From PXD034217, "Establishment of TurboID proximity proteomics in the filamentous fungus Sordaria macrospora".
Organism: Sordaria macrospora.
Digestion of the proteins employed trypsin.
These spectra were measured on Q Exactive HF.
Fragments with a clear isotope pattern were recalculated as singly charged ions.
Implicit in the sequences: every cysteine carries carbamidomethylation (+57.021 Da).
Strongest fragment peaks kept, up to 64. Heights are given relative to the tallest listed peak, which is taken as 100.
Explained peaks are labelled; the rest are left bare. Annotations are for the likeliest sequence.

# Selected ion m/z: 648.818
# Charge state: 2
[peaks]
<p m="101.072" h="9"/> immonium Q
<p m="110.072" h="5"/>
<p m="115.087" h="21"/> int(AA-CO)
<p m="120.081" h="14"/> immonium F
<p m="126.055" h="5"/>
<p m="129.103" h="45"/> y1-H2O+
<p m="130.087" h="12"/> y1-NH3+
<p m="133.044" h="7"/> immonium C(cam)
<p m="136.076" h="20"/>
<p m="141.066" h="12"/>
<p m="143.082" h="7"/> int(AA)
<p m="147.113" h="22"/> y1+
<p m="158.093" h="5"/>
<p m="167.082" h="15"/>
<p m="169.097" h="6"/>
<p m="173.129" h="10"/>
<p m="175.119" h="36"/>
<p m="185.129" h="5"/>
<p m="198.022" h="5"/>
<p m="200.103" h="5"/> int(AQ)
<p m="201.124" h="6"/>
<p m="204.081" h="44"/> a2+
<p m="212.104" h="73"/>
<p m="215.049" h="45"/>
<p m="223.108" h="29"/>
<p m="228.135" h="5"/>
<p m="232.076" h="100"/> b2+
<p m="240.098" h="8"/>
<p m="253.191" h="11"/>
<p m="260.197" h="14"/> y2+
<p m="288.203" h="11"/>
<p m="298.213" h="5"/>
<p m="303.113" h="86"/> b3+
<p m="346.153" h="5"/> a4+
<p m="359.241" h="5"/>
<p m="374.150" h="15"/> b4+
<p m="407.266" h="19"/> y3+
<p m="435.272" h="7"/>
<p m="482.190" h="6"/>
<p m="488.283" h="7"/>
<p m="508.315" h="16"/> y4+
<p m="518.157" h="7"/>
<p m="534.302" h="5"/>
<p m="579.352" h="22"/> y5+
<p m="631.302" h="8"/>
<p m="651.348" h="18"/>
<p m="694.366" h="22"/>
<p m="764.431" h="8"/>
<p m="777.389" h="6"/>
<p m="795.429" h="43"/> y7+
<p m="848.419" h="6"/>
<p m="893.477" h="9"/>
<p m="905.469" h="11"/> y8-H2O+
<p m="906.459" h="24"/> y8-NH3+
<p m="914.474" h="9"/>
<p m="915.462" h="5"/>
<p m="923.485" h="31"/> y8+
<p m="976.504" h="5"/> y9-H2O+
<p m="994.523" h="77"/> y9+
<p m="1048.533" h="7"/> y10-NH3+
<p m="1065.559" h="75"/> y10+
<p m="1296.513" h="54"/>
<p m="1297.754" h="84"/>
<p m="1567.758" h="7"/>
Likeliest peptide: ACAAQTDATFLK
P(correct): 99%
Theoretical neutral mass: 1295.6180 Da
Bonds covered: 9 of 11
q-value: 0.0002
Neutral mass: 1295.621 Da
Order not shown by the fragments: A1-C2, T6-D7